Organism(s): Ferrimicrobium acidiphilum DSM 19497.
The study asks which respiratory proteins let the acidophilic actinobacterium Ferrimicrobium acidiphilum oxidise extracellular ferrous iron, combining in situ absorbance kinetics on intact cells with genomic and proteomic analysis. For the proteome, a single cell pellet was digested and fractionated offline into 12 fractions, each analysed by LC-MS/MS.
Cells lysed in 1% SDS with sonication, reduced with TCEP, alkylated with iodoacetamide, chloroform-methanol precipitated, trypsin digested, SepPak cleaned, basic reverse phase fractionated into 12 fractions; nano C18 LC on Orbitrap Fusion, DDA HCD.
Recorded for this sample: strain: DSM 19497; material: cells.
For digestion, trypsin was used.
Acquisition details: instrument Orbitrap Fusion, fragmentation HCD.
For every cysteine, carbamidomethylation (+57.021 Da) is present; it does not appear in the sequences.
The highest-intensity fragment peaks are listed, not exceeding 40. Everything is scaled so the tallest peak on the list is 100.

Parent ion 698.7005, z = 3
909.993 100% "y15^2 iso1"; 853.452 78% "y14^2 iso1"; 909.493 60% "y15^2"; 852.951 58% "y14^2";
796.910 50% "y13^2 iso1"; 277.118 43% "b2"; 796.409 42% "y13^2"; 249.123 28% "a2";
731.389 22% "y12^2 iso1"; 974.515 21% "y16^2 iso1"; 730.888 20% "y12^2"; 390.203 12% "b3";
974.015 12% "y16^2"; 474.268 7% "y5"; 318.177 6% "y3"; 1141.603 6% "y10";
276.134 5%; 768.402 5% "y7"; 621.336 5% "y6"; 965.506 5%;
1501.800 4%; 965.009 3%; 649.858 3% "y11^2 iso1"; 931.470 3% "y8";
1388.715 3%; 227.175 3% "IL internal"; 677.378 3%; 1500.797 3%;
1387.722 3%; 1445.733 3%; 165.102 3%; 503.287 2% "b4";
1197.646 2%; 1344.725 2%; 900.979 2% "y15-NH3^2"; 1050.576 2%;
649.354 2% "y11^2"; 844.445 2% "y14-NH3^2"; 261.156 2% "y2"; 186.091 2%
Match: FQ(deam)ILMYRPLYFFGVGNK (prob. 90%)
Modifications: deamidation on Q2
Elemental formula: C103H148N22O23S
Explained intensity: 93%
Bonds covered: 13 of 16
Protein: Periplasmic oligopeptide-binding protein (oppA, A0A0D8FXN5)
Residues: 89-105
Organism: Ferrimicrobium acidiphilum
Stretches of unproven order: P8-L9, G13-V14, N16-K17